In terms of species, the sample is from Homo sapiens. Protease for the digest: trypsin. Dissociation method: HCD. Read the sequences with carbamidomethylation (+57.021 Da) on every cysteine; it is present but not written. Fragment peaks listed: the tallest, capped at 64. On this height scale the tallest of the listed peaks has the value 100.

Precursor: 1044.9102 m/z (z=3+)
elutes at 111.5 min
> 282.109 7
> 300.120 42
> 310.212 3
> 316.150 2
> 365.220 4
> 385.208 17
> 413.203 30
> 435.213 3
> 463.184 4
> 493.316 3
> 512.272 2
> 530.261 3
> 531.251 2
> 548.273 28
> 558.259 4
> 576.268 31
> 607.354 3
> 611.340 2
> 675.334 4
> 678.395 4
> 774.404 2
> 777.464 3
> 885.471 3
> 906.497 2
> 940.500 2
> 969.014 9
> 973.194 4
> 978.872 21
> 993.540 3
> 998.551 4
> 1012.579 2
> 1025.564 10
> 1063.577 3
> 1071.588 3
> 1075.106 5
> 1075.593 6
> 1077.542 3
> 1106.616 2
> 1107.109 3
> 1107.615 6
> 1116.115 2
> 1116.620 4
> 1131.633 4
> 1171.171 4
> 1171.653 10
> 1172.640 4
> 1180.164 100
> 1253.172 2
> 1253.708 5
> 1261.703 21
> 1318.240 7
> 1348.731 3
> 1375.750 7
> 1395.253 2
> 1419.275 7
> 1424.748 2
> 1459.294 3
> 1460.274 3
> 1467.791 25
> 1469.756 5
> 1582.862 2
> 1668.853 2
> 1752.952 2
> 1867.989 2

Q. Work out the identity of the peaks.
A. y3 +FAK (365.220) | y4 +K (493.316) | y5 +N (607.354) | y6 +A (678.395) | y7 +V (777.464) | y8 +E (906.497) | y9 +S (993.540) | y10 +L (1106.616) | y12 +NQ (1348.731) | y16^2 (940.500) | y17^2 +G (969.014) | y18^2 +L (1025.564) | y19^2 +V (1075.106) | y20^2 +L (1131.633) | y21^2 +P (1180.164) | y22^2 +Y (1261.703) | y23^2 +L (1318.240) | y24^2 +D (1375.750) | y25^2 +S (1419.275) | y26^2 +P (1467.791) | b6 (611.340) | b7 +Y (774.404) | b12 (1253.708) | y21-18^2 (1171.171) | y21-17^2 (1171.653) | y22-17^2 (1253.172) | y26-17^2 (1459.294) | int PSD-18 (282.109) | int PSD (300.120) | int PLV (310.212) | int SDL (316.150) | int PSDL (413.203) | int PSDLY (576.268)

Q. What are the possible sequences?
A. VVPSDLYPLVLGFLRDNQLSEVANKFAK, probability 0.99

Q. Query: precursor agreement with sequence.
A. Error +2.2 ppm vs. calculated m/z 1044.9079.

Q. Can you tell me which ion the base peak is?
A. The peak at m/z 1180.164 is assigned to y21^2, which represents the last 21 residues (PLVLGFLRDNQLSEVANKFAK), charge 2+.

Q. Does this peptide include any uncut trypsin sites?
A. Missed cleavages: 2; C-terminal to R15 and K25.